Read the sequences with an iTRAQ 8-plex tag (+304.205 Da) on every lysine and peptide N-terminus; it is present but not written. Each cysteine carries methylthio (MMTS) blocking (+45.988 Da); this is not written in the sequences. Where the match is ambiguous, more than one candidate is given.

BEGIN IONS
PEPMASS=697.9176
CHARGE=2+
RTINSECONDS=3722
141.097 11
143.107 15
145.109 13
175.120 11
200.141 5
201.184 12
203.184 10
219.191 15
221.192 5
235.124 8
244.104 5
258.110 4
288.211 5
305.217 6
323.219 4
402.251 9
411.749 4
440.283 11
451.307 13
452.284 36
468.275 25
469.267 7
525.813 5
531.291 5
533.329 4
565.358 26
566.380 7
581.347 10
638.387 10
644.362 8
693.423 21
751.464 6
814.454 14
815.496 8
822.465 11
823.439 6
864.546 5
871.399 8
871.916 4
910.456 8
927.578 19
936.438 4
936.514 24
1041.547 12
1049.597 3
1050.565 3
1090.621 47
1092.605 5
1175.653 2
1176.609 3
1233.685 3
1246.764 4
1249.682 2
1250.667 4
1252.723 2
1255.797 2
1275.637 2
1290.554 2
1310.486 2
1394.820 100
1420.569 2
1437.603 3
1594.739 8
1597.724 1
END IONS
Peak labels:
175.120: y1
402.251: y3
440.283: a1
468.275: b1
531.291: y4
638.387: b3
644.362: y5
751.464: b4
864.546: b5
927.578: y8
1090.621: b7-NH3
Proposed peptide: YLGLLENLR (0.99)
Modifications: only the fixed ones
Molecular formula: C57[13C]7H107N16[15N]O17
Calculated mass: 1393.8236 Da
Precursor error: -2.1 ppm
Matched intensity: 24%
Bond coverage: 6 of 8
Species: Homo sapiens
Precursor neutral mass: 1393.821 Da

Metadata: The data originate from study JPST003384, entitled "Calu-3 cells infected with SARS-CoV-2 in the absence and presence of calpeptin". The sample analysed here came from Homo sapiens. Sample details: strain: Calu-3; material: cells. Protein digestion was performed with trypsin. Instrument: TripleTOF 5600.